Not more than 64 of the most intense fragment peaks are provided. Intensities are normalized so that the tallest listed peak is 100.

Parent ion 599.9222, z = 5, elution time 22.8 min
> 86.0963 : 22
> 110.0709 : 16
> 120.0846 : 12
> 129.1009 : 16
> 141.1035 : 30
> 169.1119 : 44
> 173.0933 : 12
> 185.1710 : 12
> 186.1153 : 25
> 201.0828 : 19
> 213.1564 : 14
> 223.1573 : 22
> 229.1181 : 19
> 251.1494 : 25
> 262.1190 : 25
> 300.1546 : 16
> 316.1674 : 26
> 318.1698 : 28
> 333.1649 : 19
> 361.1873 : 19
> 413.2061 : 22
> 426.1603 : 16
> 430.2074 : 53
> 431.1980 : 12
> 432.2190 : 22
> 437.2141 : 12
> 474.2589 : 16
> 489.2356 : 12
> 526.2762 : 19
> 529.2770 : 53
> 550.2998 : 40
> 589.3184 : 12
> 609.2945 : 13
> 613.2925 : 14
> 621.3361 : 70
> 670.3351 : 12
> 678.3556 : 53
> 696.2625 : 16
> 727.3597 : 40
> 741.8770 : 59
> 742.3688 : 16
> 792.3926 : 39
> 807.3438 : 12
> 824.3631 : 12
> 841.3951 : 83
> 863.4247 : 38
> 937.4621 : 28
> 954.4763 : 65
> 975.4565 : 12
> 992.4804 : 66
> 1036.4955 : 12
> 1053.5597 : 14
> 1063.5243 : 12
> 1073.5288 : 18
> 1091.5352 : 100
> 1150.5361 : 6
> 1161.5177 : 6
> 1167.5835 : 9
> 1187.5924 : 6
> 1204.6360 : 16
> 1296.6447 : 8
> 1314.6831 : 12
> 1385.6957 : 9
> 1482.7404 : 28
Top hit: HIADLAGNAEVILPVPAFNVINGGSHAGNK, probability 0.99
Elemental formula: C133H211N39O40
Theoretical neutral mass: 2994.5676 Da
Precursor mass error: +2.4 ppm
Share of listed intensity explained: 74%
Cleavages seen: 19 of 29
Peak annotations: immonium L/I = 86.10 | immonium H = 110.07 | y1-18 = 129.10 | a2 = 223.16 | internal DL = 229.12 | b2 = 251.15 | internal FN = 262.12 | internal IAD = 300.15 | internal PAF = 316.17 | internal FNV = 361.19 | internal PAFN = 430.21 | b9^2+ = 432.22 | b4 = 437.21 | y5 = 526.28 | internal PAFNV = 529.28 | b5 = 550.30 | b6 = 621.34 | y7 = 670.34 | b7 = 678.36 | y8 = 727.36 | y15^2+ = 741.88 | b8 = 792.39 | y9-17 = 824.36 | y9 = 841.40 | b9 = 863.42 | y10-17 = 937.46 | y10 = 954.48 | b10-17 = 975.46 | b10 = 992.48 | y11 = 1053.56 | b11-18 = 1073.53 | b11 = 1091.54 | y12 = 1167.58 | b12-17 = 1187.59 | b12 = 1204.64 | y13-18 = 1296.64 | y14 = 1385.70 | y15 = 1482.74

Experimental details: Species sampled: Bos taurus. The sample was digested using trypsin. Source instrument: TripleTOF 5600.